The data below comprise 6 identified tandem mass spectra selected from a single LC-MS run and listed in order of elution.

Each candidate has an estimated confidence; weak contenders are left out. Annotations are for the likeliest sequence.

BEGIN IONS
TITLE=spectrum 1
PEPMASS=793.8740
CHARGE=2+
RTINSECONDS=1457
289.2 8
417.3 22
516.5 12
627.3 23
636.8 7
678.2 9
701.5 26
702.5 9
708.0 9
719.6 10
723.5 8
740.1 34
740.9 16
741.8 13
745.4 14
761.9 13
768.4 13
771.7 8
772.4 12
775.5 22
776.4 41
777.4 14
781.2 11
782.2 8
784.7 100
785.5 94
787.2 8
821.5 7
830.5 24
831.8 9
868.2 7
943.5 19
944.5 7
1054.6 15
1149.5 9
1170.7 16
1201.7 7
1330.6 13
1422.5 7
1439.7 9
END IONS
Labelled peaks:
289.2	y2
417.3	y3
516.5	y4
627.3	b5-NH3
701.5	y6
702.5	y6 iso1
784.7	parent-H2O(2+)
830.5	y7
943.5	y8
944.5	y8 iso1
1054.6	b9-NH3 or y9-H2O
1170.7	b10
1201.7	y10
1330.6	y11
Leading candidate: QQEEEIENAVQNR 0.99
Molecular formula: C63H103N21O27
Calculated monoisotopic mass: 1585.7332 Da

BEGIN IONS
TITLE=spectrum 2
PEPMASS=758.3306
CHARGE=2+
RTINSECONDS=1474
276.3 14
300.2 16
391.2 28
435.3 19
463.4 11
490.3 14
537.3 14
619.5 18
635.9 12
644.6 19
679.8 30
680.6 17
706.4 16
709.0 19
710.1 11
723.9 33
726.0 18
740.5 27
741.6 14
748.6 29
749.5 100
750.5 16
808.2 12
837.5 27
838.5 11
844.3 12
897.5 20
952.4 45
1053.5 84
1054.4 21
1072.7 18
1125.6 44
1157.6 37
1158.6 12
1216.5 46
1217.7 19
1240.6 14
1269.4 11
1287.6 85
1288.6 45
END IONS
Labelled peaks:
276.3	y2
300.2	b3
391.2	y3
435.3	a4
463.4	b4
490.3	y4
619.5	y5
644.6	y11(2+)
709.0	y12(2+)
749.5	parent-H2O(2+)
837.5	y7
838.5	y7 iso1
897.5	b8
952.4	y8
1053.5	y9
1054.4	y9 iso1
1125.6	b10
1216.5	y10
1217.7	y10 iso1
1240.6	b11
1287.6	y11
1288.6	y11 iso1
Leading candidate: VEAYTDSMEVDEK 0.99
Molecular formula: C63H98N14O27S
Calculated monoisotopic mass: 1514.6447 Da

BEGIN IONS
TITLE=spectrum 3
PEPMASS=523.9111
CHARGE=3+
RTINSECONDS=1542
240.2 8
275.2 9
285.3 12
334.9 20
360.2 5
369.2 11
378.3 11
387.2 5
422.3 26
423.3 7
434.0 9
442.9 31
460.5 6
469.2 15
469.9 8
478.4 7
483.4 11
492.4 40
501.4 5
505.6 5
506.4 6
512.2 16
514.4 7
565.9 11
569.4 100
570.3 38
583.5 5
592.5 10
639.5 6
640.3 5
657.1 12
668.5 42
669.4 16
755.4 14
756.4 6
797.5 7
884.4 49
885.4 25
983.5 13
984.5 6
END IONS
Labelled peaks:
240.2	b2-H2O
275.2	y3
285.3	y5(2+)
334.9	y6(2+)
369.2	b3-H2O
378.3	b6-H2O(2+)
422.3	y4
423.3	y4 iso1
442.9	b7-H2O(2+)
492.4	b8-H2O(2+)
501.4	b8(2+)
514.4	y9(2+)
565.9	b9-H2O(2+)
569.4	y5
570.3	y5 iso1
583.5	y10-H2O(2+)
592.5	y10(2+)
639.5	b10-H2O(2+)
657.1	y11(2+)
668.5	y6
669.4	y6 iso1
755.4	b6-H2O
797.5	y7
884.4	b7-H2O
885.4	b7-H2O iso1
983.5	b8-H2O
Leading candidate: EQERDDEVFFGAK 0.99
Molecular formula: C68H100N18O25
Calculated monoisotopic mass: 1568.7107 Da

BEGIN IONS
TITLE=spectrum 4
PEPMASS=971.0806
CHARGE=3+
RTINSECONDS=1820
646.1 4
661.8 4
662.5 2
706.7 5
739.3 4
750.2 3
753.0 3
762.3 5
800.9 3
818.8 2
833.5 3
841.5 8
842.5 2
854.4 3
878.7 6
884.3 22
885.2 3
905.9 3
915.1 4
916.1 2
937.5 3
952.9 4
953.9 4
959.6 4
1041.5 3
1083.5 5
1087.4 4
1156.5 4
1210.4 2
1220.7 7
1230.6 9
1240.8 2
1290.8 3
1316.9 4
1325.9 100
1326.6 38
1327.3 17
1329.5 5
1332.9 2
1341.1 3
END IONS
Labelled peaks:
739.3	y7
841.5	b14(2+)
884.3	y23(3+)
915.1	b15(2+)
1083.5	y10
1220.7	y21(2+)
1230.6	y11
1325.9	y23(2+)
1329.5	y12
Leading candidate: TC(cam)PIEDDMQNHQIVFNDDGTFSDGR 0.90
Molecular formula: C120H179N35O46S2
Calculated monoisotopic mass: 2910.2185 Da

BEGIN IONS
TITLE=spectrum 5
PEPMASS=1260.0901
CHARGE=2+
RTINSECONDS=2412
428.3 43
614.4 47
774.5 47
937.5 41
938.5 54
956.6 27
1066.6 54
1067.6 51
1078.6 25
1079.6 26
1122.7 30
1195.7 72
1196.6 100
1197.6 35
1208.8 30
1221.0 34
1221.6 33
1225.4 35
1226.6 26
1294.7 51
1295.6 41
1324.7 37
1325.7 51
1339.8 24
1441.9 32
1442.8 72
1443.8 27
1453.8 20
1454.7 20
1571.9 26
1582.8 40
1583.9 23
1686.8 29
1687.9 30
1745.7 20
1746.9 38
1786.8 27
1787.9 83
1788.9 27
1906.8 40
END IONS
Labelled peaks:
428.3	y4
614.4	y5
774.5	y6
937.5	y7
1066.6	y8
1078.6	b9
1195.7	y9
1294.7	y10
1295.6	y10 iso1
1324.7	b11
1441.9	y11
1453.8	b12
1454.7	b12 iso1
1582.8	b13
1583.9	b13 iso1
1745.7	b14
1786.8	y14
Leading candidate: LYIEDVTDEFVEEYC(cam)WPALK 0.90
Molecular formula: C117H167N23O37S
Calculated monoisotopic mass: 2518.1614 Da

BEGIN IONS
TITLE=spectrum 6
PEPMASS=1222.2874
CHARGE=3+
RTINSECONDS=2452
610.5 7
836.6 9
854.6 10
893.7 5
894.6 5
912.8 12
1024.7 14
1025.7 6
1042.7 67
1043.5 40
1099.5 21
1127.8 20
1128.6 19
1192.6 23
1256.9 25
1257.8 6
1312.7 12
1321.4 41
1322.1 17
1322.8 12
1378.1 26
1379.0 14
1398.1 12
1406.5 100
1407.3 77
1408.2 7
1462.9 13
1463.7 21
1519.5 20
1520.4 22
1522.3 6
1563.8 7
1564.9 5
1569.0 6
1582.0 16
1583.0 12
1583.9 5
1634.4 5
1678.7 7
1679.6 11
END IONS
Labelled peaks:
836.6	b8-H2O
854.6	b8
893.7	b9-H2O
1024.7	b10
1025.7	b10 iso1
1042.7	y18(2+)
1099.5	y19(2+)
1127.8	y20(2+)
1256.9	y22(2+)
1321.4	y23(2+)
1406.5	y25(2+)
1462.9	y26(2+)
1463.7	b27-NH3(2+) or b27-H2O(2+)
1519.5	y27(2+)
1563.8	b15-H2O
1569.0	y28(2+)
1582.0	b15
1583.0	b15 iso1
Leading candidate: SIVTQVLLGIEEEGLPYSLEEKDNNDGVELAYK 0.90
Molecular formula: C162H258N38O58
Calculated monoisotopic mass: 3663.8407 Da

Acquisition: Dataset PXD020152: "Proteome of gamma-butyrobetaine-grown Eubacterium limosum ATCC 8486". The sample was obtained from Eubacterium limosum. Protease for the digest: trypsin. MS instrument: Orbitrap Fusion. MS2 resolution: low (0.5 m/z tolerance).